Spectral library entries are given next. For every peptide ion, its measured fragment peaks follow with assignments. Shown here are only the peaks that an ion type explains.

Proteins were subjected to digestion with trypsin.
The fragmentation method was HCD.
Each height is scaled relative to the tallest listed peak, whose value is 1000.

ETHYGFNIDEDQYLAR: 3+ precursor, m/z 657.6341
(175.119 561) y1
(244.093 110) int DQ
(245.077 99) int DE
(246.156 343) y2
(350.146 356) b3-18
(359.241 425) y3
(368.158 239) b3
(522.304 701) y4
(531.219 199) b4
(570.236 289) b5-18
(588.243 109) b5
(633.336 491) y5-17
(650.363 606) y5
(717.306 101) b6-18
(735.317 237) b6
(765.383 659) y6
(831.345 303) b7-18
(849.347 888) b7
(876.412 187) y7-18
(877.416 193) y7-17
(894.432 612) y7
(991.447 190) y8-18
(1009.460 1000) y8
Confidence: 0.99

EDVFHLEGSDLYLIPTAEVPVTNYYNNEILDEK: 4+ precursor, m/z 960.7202
(169.133 59) int VP-28
(171.113 65) int PT-28
(181.097 65) int PT-18
(197.129 65) int VP
(199.107 134) int PT
(216.097 57) int TN
(252.135 182) int PTA-18
(258.145 142) y2-18
(270.145 147) int PTA
(276.156 160) y2
(391.182 226) y3
(399.187 1000) int PTAE
(470.263 155) int NEIL
(498.256 672) int PTAEV
(504.266 274) y4
(595.310 58) int PTAEVP
(617.353 111) y5
(621.793 92) b11(2+)
(628.276 114) b5
(703.323 172) b12(2+)
(741.364 174) b6
(759.860 61) b13(2+)
(760.368 62) b13(2+)+i
(860.444 126) y7
(870.408 119) b7
(974.478 344) y8
(1105.040 56) y19(2+)
(1105.543 137) y19(2+)+i
(1129.475 496) b10
(1137.541 399) y9
(1224.563 113) b11-18
(1242.560 710) b11
(1300.606 225) y10
(1377.637 63) a12
(1387.615 99) b12-18
(1405.622 734) b12
(1414.646 65) y11
(1515.696 205) y12
(1518.714 480) b13
(1614.765 111) y13
(1631.799 276) b14
(1694.780 126) y14-17
(1711.820 844) y14
Confidence: 0.99

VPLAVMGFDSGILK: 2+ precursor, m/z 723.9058
(147.113 113) y1
(169.133 263) a2
(183.149 411) int PL-28
(185.128 58) int LA
(197.128 428) b2
(211.144 399) int PL
(258.145 31) int SGI
(260.197 206) y2
(282.181 712) int PLA
(284.196 63) int LAV
(292.202 30) b3-18
(310.212 188) b3
(353.254 371) a4
(373.280 21) y3
(381.249 735) b4
(407.158 17) int GFDS
(430.303 78) y4
(451.167 62) int MGFD
(452.322 164) a5
(480.318 176) b5
(512.287 102) int PLAVM
(517.334 359) y5
(569.314 19) int PLAVMG
(611.361 28) b6
(632.364 130) y6
(674.370 169) y13(2+)
(674.874 169) y13(2+)+i
(779.429 126) y7
(836.450 656) y8
(930.466 24) b9
(967.490 1000) y9
(1066.559 451) y10
(1074.521 26) b11
(1137.595 595) y11
(1250.681 281) y12
(1347.736 32) y13
Confidence: 0.99

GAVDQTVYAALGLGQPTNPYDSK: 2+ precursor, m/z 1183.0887
(212.102 48) int NP
(228.133 68) b3
(234.145 100) y2
(244.092 82) int DQ
(313.152 71) int PTN
(327.129 120) int DQT-18
(343.161 123) b4
(345.141 48) int DQT
(349.171 116) y3
(376.149 88) int PYD
(444.210 57) int VDQT
(471.221 46) b5
(554.255 104) b6-18
(572.269 83) b6
(591.277 95) y5-18
(609.287 837) y5
(653.324 132) b7-18
(654.318 70) b7-17
(671.338 73) b7
(688.290 158) int PTNPYD
(705.330 42) y6-18
(723.330 223) y6
(806.378 45) y7-18
(816.384 72) b8-18
(834.404 55) b8
(887.424 71) b9-18
(903.422 90) y8-18
(904.415 105) y8-17
(921.430 1000) y8
(958.465 78) b10-18
(976.469 83) b10
(1032.458 83) y9-17
(1033.469 86) y9-17+i
(1106.509 431) y10
(1219.598 135) y11
(1258.602 40) y12-18
(1276.616 516) y12
(1389.704 202) y13
(1460.743 213) y14
(1461.737 214) y14+i
(1531.778 178) y15
(1532.784 196) y15+i
(1694.838 250) y16
(1695.839 313) y16+i
(1793.904 65) y17
(1794.892 101) y17+i
(1894.957 46) y18
Confidence: 0.99